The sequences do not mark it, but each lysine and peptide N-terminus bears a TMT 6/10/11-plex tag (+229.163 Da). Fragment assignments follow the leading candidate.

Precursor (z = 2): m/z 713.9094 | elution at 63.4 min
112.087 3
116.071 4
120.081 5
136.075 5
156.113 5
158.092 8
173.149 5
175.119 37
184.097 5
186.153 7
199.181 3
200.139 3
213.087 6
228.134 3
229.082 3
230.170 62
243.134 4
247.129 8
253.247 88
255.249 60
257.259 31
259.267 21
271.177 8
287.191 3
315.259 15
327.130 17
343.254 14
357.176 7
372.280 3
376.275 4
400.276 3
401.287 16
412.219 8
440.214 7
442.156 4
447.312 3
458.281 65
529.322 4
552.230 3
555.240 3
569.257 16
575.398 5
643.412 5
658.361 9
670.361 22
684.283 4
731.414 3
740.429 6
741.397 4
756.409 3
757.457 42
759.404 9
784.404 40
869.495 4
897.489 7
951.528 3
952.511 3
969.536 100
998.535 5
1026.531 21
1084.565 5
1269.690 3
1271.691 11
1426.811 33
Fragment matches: 175.119 [y1 +R]; 401.287 [y3 +IL]; 643.412 [y5 +IE]; 757.457 [y6 +N]; 969.536 [y8 +PD]; 1084.565 [y9 +D]; 343.254 [b1 +I]; 458.281 [b2 +D]; 670.361 [b4 +PD]; 784.404 [b5 +N]; 897.489 [b6 +I]; 1026.531 [b7 +E]; 158.092 [y1-NH3]; 271.177 [y2-NH3]; 740.429 [y6-NH3]; 951.528 [y8-H2O]; 952.511 [y8-NH3]; 315.259 [a1]; 756.409 [a5]; 869.495 [a6]; 998.535 [a7]; 1426.811 [parent]; 200.139 [int. NI-CO]; 213.087 [int. DP]; 228.134 [int. NI]; 243.134 [int. IE]; 327.130 [int. PDN]; 357.176 [int. NIE]; 440.214 [int. PDNI]; 442.156 [int. DPDN]; 569.257 [int. PDNIE]; 112.087 [R-NH3 immonium]; 230.170 [cleaved tag]
Shortlist:
1) IDPDNIEILR [confident]
PTMs: only the fixed ones | Bonds covered: 7 of 9

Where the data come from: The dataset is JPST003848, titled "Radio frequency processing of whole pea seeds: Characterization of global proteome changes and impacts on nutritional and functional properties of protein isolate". Species of origin: Lathyrus oleraceus subsp. oleraceus. Recorded for this sample: material: seed protein isolate. Cleavage enzyme: trypsin. The instrument was Q Exactive.